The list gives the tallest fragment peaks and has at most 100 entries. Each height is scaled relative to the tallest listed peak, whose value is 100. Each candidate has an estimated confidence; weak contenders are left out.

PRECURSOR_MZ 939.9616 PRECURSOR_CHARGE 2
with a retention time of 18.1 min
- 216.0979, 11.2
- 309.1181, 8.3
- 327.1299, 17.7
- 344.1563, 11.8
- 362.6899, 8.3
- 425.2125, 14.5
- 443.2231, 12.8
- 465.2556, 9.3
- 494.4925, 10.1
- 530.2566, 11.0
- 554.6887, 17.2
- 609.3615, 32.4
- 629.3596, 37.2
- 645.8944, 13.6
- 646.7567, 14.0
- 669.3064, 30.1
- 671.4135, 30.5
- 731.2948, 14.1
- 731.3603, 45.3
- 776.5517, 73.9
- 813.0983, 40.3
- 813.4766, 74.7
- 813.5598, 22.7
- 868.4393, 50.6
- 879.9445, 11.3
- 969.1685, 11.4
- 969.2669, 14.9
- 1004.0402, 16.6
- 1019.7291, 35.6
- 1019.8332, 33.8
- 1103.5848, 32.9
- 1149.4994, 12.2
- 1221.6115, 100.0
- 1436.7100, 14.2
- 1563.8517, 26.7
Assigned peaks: y6+ 629.3596; y12+ 1221.6115; y14+ 1436.7100; b2+ 216.0979; b3+ 344.1563; b4+ 443.2231; b5+ 530.2566; b3-NH3+ 327.1299; b4-H2O+ 425.2125
Proposed sequence: QSQVSQPSASSYPTNVAK (high)
PTMs: none
Formula: C79H127N23O30
Theoretical neutral mass: 1877.9119 Da
Error: -1.7 ppm
Intensity explained: 25%
Bond coverage: 6 of 17
Protein match: Leucine rich repeat protein (SS50377_15586, V6LJ32)
Protein's organism: Spironucleus salmonicida
Precursor neutral mass: 1877.909 Da

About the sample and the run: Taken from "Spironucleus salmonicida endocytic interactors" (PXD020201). The sample is from Spironucleus salmonicida. Conditions of this sample: extract: native anti-HA co-immunoprecipitation eluate. The sample was digested using trypsin. Instrument: Orbitrap Fusion Lumos.